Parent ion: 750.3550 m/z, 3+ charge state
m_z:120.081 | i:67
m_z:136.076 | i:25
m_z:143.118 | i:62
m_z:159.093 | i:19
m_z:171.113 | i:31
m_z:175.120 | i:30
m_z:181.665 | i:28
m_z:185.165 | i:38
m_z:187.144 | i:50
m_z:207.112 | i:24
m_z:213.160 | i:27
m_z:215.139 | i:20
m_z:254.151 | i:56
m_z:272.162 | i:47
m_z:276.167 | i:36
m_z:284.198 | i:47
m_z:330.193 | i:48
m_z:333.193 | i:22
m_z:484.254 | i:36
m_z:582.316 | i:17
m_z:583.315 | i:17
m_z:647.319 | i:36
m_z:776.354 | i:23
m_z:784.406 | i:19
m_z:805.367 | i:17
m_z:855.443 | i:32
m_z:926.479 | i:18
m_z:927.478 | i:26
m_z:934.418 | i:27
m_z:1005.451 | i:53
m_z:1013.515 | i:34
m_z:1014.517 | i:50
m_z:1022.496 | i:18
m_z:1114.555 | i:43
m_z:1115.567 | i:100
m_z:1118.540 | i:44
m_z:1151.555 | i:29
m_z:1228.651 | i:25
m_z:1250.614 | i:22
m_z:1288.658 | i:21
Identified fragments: 120.081: immonium F, 136.076: immonium Y, 175.120: y1+, 207.112: a2+, 484.254: y4+, 647.319: y5+, 776.354: y6+, 1022.496: y8+, 1151.555: y9+, 1250.614: y10+
Rank 1: FSGTSPDGHLVEFVEYPPDR (0.90)
PTMs: none
Monoisotopic mass: 2248.0437 Da
Intensity explained: 22%
Source protein: CTP synthase (pyrG, P9WHK7)
Position in protein: 495-514
Species: Mycobacterium tuberculosis
Measured neutral mass: 2248.043 Da
Residues the ladder does not order: F1-L10, F13-V14, P17-D19
Probable co-eluting peptide: LVAVLAELDDADTR/2 at m/z 750.90, with 213.160: b2+, 276.167: y2+, 284.198: b3+, 934.418: y8+, 1005.451: y9+, 1118.540: y10+

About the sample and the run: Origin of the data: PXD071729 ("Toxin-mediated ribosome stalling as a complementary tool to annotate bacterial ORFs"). Taxonomy: Mycobacterium tuberculosis H37Rv. Digested with trypsin. MS used: Orbitrap Eclipse.